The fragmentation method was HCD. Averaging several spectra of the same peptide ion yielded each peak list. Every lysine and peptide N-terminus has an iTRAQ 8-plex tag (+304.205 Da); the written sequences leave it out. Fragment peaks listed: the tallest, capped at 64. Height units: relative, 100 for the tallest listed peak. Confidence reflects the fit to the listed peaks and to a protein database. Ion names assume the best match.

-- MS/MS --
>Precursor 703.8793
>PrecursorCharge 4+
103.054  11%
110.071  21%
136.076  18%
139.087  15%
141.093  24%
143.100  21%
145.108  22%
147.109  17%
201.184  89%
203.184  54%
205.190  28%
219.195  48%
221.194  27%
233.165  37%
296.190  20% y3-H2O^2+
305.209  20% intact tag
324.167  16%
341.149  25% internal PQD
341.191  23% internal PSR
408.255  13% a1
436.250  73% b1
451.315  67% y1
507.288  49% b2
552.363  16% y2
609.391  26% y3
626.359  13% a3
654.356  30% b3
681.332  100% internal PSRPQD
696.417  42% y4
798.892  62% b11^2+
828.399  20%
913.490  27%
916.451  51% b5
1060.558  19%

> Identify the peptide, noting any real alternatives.
1. MAFFDPSRPQDFLFISGTK (0.99)